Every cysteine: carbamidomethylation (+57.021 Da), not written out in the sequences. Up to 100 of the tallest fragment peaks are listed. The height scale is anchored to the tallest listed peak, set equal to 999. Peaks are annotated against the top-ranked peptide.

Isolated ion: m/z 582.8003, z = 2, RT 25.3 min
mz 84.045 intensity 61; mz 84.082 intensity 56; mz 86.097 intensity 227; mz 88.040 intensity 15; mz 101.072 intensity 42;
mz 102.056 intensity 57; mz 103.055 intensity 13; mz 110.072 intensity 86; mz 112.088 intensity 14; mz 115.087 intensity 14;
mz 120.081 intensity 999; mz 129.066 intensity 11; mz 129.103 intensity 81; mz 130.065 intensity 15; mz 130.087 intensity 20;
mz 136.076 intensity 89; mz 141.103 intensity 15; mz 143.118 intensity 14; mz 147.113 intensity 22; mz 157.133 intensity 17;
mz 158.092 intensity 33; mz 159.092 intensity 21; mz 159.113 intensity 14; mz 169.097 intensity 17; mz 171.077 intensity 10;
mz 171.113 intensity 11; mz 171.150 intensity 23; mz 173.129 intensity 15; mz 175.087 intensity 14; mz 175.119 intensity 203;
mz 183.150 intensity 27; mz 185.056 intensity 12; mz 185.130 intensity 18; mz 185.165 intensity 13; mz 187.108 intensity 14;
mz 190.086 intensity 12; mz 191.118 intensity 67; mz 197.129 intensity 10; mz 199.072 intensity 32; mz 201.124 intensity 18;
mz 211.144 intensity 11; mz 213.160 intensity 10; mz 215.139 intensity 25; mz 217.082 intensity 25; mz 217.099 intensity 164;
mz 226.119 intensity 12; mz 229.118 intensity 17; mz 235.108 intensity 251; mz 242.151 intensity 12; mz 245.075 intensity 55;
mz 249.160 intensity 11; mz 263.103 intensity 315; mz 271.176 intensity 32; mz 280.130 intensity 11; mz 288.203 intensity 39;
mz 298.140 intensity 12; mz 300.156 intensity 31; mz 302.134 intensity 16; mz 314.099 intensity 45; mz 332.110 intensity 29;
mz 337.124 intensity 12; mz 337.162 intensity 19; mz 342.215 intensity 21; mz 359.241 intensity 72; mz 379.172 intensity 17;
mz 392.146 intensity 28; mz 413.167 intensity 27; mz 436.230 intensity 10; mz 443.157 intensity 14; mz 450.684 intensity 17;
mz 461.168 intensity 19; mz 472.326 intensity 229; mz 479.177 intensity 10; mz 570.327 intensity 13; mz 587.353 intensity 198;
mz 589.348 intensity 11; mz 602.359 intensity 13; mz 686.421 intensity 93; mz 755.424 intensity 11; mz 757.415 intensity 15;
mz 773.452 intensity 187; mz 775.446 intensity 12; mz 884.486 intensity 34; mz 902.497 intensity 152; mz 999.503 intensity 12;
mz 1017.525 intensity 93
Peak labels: y1 +R (175.119) | y2 +L (288.203) | y3 +A (359.241) | y4 +L (472.326) | y5 +D (587.353) | y6 +V (686.421) | y7 +S (773.452) | y8 +E (902.497) | y9 +D (1017.525) | b2 +FD (263.103) | b3 +E (392.146) | b4 +S (479.177) | y1-NH3 (158.092) | y2-NH3 (271.176) | y3-NH3 (342.215) | y5-NH3 (570.327) | y8-H2O (884.486) | b4-H2O (461.168) | a2 (235.108) | internal LA-CO (157.133) | internal SV-CO (159.113) | internal SV-H2O (169.097) | internal LA (185.130) | internal SV (187.108) | internal ES-H2O (199.072) | internal DL-CO (201.124) | internal ES (217.082) | internal DL (229.118) | internal DE (245.075) | internal DLA (300.156) | internal SVD (302.134) | internal DES-H2O (314.099) | internal DES (332.110) | immonium E-H2O (84.045) | immonium L/I (86.097) | immonium D (88.040) | immonium E (102.056) | immonium R-NH3 (112.088) | immonium F (120.081)
Likeliest peptide: FDESVDLALR, firm, 99%
Molecular formula: C51H81N13O18; Backbone bonds with an ion: 9 of 9; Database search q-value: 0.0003; Order taken from the database: none

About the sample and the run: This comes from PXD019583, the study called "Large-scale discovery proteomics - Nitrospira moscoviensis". The sample was prepared from Nitrospira moscoviensis. Experimental condition: strain: M-1; genome: NZ_CP011801.1; material: cells; medium: NOB mineral salts medium with nitrite; setting: membrane bioreactor, steady state; extract: membrane protein fraction (DDM solubilised). Protein cleavage by trypsin. Note that the instrument was Q Exactive.